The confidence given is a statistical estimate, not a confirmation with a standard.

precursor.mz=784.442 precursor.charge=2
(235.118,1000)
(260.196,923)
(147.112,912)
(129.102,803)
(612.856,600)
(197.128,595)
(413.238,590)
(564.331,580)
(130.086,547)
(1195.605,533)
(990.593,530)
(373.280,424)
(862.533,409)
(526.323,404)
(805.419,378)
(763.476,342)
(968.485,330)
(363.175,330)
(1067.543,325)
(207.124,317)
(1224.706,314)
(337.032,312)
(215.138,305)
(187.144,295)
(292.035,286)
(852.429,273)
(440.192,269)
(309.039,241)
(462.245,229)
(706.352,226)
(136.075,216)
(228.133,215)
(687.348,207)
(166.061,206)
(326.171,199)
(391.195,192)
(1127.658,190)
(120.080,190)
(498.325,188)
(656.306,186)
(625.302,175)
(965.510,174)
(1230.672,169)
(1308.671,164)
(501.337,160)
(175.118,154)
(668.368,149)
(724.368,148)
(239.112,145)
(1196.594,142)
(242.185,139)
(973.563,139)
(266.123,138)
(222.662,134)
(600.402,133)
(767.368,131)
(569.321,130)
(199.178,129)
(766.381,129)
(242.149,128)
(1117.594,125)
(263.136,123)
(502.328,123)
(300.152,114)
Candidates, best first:
- LTEPHQVYVQILK (confidence 0.99)
Modifications: none
Calculated mass: 1566.8770 Da
Bond coverage: 11 of 12
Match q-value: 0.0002
Taxon: Mus musculus
Precursor neutral mass: 1566.869 Da
Stretches of unproven order: L1-T2
Peak labels:
147.112 → y1
260.196 → y2
373.280 → y3
501.337 → y4
600.402 → y5
763.476 → y6
862.533 → y7
990.593 → y8
1127.658 → y9
564.331 → y9++
1224.706 → y10
612.856 → y10++
215.138 → b2
706.352 → b6
805.419 → b7
968.485 → b8
1067.543 → b9
1195.605 → b10
129.102 → y1-H2O
130.086 → y1-NH3
242.185 → y2-H2O
973.563 → y8-NH3
668.368 → y11-H2O++
197.128 → b2-H2O
326.171 → b3-H2O
187.144 → a2
207.124 → int PH-CO
228.133 → int QV
235.118 → int PH
242.149 → int QI
263.136 → int VY
266.123 → int HQ
363.175 → int PHQ
391.195 → int QVY
462.245 → int PHQV
136.075 → Y immonium

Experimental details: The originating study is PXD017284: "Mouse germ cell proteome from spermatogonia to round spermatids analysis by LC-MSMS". The analysed material came from Mus musculus. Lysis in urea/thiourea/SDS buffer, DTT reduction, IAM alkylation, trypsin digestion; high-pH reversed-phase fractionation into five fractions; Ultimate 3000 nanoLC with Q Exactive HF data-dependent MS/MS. Sample details: material: male germ cells; fraction: fraction 4. Protein cleavage by trypsin. Fragmentation by HCD; spectra measured on Q Exactive HF.